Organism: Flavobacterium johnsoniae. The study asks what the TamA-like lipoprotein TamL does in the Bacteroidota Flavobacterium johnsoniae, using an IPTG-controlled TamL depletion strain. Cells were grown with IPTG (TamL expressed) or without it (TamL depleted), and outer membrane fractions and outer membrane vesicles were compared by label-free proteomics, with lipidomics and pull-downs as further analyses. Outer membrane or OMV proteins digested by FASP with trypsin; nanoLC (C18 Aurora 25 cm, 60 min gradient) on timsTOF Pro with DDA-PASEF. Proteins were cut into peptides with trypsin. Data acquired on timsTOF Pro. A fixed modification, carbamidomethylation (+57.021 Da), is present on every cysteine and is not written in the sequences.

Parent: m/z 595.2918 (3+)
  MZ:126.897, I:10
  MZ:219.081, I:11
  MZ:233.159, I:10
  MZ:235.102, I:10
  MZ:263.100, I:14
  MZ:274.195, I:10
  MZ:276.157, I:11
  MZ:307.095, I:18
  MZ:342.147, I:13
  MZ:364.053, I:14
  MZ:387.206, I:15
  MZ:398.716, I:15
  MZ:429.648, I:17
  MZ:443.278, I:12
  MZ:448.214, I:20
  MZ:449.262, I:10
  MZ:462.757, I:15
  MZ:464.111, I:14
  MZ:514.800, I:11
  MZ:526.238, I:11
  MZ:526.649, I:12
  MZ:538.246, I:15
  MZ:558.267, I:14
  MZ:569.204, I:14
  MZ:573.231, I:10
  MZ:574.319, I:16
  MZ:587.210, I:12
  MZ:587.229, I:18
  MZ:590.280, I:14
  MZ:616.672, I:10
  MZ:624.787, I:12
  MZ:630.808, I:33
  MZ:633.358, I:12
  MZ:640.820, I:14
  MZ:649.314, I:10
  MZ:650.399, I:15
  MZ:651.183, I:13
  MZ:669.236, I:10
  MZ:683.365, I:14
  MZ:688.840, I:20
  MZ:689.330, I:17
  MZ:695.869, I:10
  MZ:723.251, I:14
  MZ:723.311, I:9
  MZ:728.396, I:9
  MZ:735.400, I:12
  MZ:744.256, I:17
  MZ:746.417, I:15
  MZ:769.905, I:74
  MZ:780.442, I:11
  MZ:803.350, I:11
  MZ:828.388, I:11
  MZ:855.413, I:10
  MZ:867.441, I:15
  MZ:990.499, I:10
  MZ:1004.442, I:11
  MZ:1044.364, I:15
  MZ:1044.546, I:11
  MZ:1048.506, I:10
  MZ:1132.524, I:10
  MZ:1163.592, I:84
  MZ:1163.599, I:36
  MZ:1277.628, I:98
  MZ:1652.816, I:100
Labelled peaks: y2 276.157, y5 650.399, y10 1163.592, y11 1277.628, y12^2 695.869, y14 1652.816, y5-NH3 633.358, y11-NH3^2 630.808, a2 219.081
Ranking:
- MDFINPESAEKFVEK: 0.90
Modified residues: none | Elemental formula: C80H122N18O26S | Theoretical neutral mass: 1782.8498 Da | Precursor error: +2.1 ppm | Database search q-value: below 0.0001 | Precursor neutral mass: 1782.854 Da